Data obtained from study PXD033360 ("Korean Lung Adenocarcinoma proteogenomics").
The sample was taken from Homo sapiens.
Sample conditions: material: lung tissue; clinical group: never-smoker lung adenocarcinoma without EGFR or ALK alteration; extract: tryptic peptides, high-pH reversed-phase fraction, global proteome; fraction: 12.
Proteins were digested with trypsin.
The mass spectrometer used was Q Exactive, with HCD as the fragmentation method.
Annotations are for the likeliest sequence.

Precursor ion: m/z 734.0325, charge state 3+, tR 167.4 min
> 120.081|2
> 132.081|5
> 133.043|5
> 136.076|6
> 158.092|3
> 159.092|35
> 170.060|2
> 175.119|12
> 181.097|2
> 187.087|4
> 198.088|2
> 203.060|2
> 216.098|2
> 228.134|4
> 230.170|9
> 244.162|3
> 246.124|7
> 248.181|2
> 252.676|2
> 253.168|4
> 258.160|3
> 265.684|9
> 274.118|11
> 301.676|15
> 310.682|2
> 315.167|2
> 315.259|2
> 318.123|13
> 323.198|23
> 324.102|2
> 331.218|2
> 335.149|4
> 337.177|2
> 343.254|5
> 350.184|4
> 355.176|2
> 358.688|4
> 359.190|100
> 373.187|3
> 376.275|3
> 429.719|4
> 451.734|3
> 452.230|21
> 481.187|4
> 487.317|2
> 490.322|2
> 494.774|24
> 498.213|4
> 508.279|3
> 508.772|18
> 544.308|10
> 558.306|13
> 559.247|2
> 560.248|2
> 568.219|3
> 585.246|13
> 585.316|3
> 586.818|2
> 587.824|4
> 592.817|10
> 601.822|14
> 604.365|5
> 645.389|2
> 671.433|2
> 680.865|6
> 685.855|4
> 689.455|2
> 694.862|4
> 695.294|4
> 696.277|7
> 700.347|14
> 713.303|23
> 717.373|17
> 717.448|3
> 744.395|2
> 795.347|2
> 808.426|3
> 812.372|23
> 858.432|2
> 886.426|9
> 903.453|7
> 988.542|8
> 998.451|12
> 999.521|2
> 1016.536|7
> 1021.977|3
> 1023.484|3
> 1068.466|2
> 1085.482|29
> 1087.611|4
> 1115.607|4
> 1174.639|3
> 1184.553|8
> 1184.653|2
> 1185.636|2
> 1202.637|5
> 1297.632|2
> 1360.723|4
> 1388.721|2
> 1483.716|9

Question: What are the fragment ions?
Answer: [(175.119, "y1+"), (335.149, "y2+"), (498.213, "y3+"), (585.246, "y4+"), (713.303, "y5+"), (812.372, "y6+"), (998.451, "y7+"), (1085.482, "y8+"), (1184.553, "y9+"), (1297.632, "y10+"), (1483.716, "y11+"), (331.218, "b1+"), (487.317, "b2+"), (244.162, "b2++"), (301.676, "b3++"), (717.373, "b4+"), (359.190, "b4++"), (903.453, "b5+"), (452.230, "b5++"), (1016.536, "b6+"), (508.772, "b6++"), (1115.607, "b7+"), (558.306, "b7++"), (1202.637, "b8+"), (601.822, "b8++"), (1388.721, "b9+"), (694.862, "b9++"), (744.395, "b10++"), (808.426, "b11++"), (158.092, "y1-NH3+"), (318.123, "y2-NH3+"), (481.187, "y3-NH3+"), (568.219, "y4-NH3+"), (695.294, "y5-H2O+"), (696.277, "y5-NH3+"), (795.347, "y6-NH3+"), (1068.466, "y8-NH3+"), (585.316, "b3-NH3+"), (700.347, "b4-NH3+"), (350.184, "b4-H2O++"), (886.426, "b5-NH3+"), (592.817, "b8-H2O++"), (685.855, "b9-H2O++"), (988.542, "a6+"), (1087.611, "a7+"), (1174.639, "a8+"), (1360.723, "a9+"), (198.088, "internal QS-H2O"), (216.098, "internal QS"), (228.134, "internal VQ"), (246.124, "internal SW-CO"), (274.118, "internal SW"), (315.167, "internal VQS"), (324.102, "internal YC(+57.02)"), (355.176, "internal VSW-H2O"), (373.187, "internal VSW"), (133.043, "Imm-C(cam)"), (136.076, "Imm-Y"), (159.092, "Imm-W"), (230.170, "whole tag")]

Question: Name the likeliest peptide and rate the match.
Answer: (+229.16)-TRDDWLVSWVQSYC(+57.02)R (0.99)

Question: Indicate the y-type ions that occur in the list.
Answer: y1, y2, y3, y4, y5, y6, y7, y8, y9, y10 and y11.

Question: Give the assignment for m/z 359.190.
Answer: The ion observed at m/z 359.190 is b4++. It represents the first 4 residues (TRDD), charge 2+.

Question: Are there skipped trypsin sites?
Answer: Uncut after R2; total 1.